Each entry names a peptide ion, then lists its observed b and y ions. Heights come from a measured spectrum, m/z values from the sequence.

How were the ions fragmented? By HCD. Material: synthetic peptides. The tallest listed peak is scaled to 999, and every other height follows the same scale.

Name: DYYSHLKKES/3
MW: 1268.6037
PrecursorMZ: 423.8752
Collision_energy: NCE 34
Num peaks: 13
106.050 143 y1+
235.092 41 y2+
279.098 102 b2+
302.687 41 y5++
363.187 245 y3+
371.216 999 y6++
414.732 938 y7++
491.282 224 y4+
496.264 795 y8++
577.796 41 y9++
604.366 204 y5+
741.425 82 y6+
828.457 61 y7+

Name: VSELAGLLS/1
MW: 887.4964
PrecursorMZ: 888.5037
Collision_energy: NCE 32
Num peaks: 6
187.108 191 b2+
219.134 264 y2+
316.150 661 b3+
429.234 500 b4+
557.293 999 b6+
670.377 632 b7+

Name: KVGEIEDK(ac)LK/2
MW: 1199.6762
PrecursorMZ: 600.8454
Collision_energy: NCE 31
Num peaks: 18
147.113 170 y1+
228.171 100 b2+
260.197 90 y2+
285.192 20 b3+
414.235 30 b4+
430.302 180 y3+
471.251 30 b8++
527.319 50 b5+
545.329 120 y4+
656.361 60 b6+
674.372 150 y5+
771.388 100 b7+
787.456 180 y6+
916.499 60 y7+
941.494 160 b8+
973.520 999 y8+
1054.578 160 b9+
1072.589 450 y9+

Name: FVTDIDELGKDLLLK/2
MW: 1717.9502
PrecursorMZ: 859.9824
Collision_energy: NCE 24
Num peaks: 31
147.113 270 y1+
247.144 320 b2+
260.197 360 y2+
348.192 60 b3+
373.281 110 y3+
463.219 290 b4+
486.365 150 y4+
514.821 50 y9++
576.303 190 b5+
601.392 100 y5+
628.877 70 y11++
686.390 190 y12++
691.330 70 b6+
729.487 90 y6+
730.388 110 b13++
736.914 999 y13++
786.448 60 y14++
786.508 310 y7+
786.930 130 b14++
820.372 90 b7+
899.592 210 y8+
933.456 120 b8+
1028.635 110 y9+
1143.662 490 y10+
1233.600 150 b11+
1256.746 90 y11+
1346.684 150 b12+
1371.773 160 y12+
1459.768 190 b13+
1472.821 330 y13+
1572.852 160 b14+

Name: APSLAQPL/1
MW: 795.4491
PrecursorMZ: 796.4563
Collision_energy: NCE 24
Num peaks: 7
229.155 50 y2+
357.213 70 y3+
369.213 60 b4+
428.250 10 y4+
440.250 90 b5+
568.309 999 b6+
665.362 30 b7+

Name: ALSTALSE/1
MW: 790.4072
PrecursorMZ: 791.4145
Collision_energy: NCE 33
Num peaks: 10
148.060 84 y1+
185.128 662 b2+
235.092 614 y2+
272.160 385 b3+
348.177 144 y3+
373.208 590 b4+
419.214 72 y4+
444.245 999 b5+
520.261 48 y5+
557.329 120 b6+

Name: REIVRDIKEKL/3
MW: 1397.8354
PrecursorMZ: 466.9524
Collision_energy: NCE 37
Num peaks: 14
132.102 320 y1+
260.197 200 y2+
286.151 120 b2+
327.706 110 b5++
385.219 739 b6++
399.235 200 b3+
441.761 120 b7++
498.303 190 b4+
500.811 30 y8++
505.809 999 b8++
517.334 50 y4+
570.330 480 b9++
634.378 400 b10++
882.516 40 b7+

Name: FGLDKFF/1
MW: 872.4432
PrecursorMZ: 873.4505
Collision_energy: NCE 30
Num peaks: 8
205.097 400 b2+
313.155 150 y2+
318.181 270 b3+
433.208 949 b4+
441.250 330 y3+
556.277 140 y4+
561.303 480 b5+
708.372 999 b6+

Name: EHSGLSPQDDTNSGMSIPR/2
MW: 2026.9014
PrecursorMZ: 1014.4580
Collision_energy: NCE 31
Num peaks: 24
175.119 80 y1+
267.109 739 b2+
272.172 340 y2+
354.141 210 b3+
385.256 60 y3+
411.162 170 b4+
472.288 100 y4+
524.246 250 b5+
611.278 250 b6+
660.350 60 y6+
709.322 130 y13++
747.382 80 y7+
752.838 40 y14++
949.937 80 y18++
962.472 280 y9+
1066.444 30 b10+
1077.499 220 y10+
1192.526 120 y11+
1320.585 70 y12+
1417.638 999 y13+
1504.670 430 y14+
1617.754 40 y15+
1674.775 120 y16+
1761.807 220 y17+

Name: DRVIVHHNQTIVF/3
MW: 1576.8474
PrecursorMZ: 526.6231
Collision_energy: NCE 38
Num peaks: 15
166.086 999 y1+
265.155 208 y2+
272.135 55 b2+
371.204 55 b3+
429.241 208 b7++
484.288 97 b4+
486.262 569 b8++
550.291 708 b9++
583.356 125 b5+
600.815 375 b10++
604.333 139 y10++
657.357 97 b11++
720.415 500 b6+
857.474 166 b7+
971.517 28 b8+

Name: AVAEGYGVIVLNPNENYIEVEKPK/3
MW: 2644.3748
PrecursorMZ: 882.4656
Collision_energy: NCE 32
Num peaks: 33
147.113 30 y1+
171.113 999 b2+
242.150 460 b3+
244.166 440 y2+
371.193 110 b4+
372.261 210 y3+
428.214 60 b5+
501.303 160 y4+
591.277 70 b6+
600.372 230 y5+
648.299 100 b7+
681.849 30 y11++
729.414 250 y6+
730.375 699 y12++
747.367 150 b8+
787.396 290 y13++
842.498 230 y7+
843.938 120 y14++
860.451 80 b9+
893.473 90 y15++
950.015 120 y16++
999.549 30 y17++
1005.562 110 y8+
1028.060 80 y18++
1119.604 170 y9+
1138.102 50 y20++
1248.647 130 y10+
1362.690 80 y11+
1459.743 909 y12+
1573.786 340 y13+
1686.870 210 y14+
1785.938 80 y15+
1899.022 30 y16+

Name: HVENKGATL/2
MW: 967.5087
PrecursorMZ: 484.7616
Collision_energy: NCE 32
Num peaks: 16
132.102 240 y1+
233.150 729 y2+
237.135 999 b2+
333.172 130 b6++
366.177 160 b3+
368.690 470 b7++
419.214 410 b8++
480.220 240 b4+
489.303 220 y5+
603.346 190 y6+
608.315 200 b5+
665.337 220 b6+
732.389 649 y7+
736.374 400 b7+
831.457 659 y8+
837.421 170 b8+

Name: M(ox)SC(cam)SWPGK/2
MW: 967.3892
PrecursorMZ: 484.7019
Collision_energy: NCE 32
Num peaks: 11
147.113 150 y1+
204.134 230 y2+
235.075 90 b2+
301.187 999 y3+
367.668 20 y6++
395.105 70 b3+
482.137 20 b4+
487.266 110 y4+
574.298 90 y5+
734.329 90 y6+
821.361 80 y7+

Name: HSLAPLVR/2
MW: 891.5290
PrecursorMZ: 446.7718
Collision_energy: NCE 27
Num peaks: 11
175.119 140 y1+
225.098 490 b2+
242.666 10 y4++
338.182 70 b3+
409.219 90 b4+
484.324 220 y4+
555.361 290 y5+
619.356 30 b6+
668.445 649 y6+
718.425 20 b7+
755.477 999 y7+